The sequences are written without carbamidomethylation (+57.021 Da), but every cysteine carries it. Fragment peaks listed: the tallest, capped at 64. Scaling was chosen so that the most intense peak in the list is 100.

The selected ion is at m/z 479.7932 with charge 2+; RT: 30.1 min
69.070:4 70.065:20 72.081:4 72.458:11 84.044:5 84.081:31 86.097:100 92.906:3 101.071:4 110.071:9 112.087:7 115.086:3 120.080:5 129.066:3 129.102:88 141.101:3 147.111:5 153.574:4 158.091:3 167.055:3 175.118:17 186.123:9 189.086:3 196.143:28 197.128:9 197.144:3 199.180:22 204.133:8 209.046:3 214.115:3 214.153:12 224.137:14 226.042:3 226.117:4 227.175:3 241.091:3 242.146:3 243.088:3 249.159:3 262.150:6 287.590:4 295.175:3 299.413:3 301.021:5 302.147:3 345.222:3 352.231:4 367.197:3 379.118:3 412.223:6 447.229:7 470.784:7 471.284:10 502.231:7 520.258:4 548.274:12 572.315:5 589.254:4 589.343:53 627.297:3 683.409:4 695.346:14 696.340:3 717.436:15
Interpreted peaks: y1 (175.118), y3 (345.222), y5 (589.343), y5++ (295.175), y6 (717.436), b2 (242.146), y1-NH3 (158.091), y5-NH3 (572.315), b2-H2O (224.137), b3-H2O (352.231), a1 (101.071), a2 (214.153), p-H2O++ (470.784), p-NH3++ (471.284), internal-PFG (302.147), P immonium (70.065), Q-NH3 immonium (84.044), K-NH3 immonium (84.081), L/I immonium (86.097), R-NH3 immonium (112.087), F immonium (120.080)
Ranking:
#1 QLKPFGIR [0.90]
Chemical formula: C45H75N13O10; Theoretical neutral mass: 957.5760 Da; Precursor error: -4.3 ppm; Intensity explained: 49%; Precursor neutral mass: 957.572 Da; Order not fixed by the main ion series: Q1-L2, P4-F5, G6-I7

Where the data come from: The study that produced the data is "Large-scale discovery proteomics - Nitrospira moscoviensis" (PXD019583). Sample source (organism): Nitrospira moscoviensis. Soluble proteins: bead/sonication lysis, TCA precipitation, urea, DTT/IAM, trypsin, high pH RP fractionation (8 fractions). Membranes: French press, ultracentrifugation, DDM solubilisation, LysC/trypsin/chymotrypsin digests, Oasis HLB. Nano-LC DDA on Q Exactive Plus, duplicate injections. Sample details: run type: fraction series; strain: M-1; genome: NZ_CP011801.1; material: cells; medium: NOB mineral salts medium with nitrite; setting: membrane bioreactor, steady state; extract: soluble protein fraction, high pH reversed-phase fractionated; fraction: high pH fraction 6. For digestion, trypsin was used.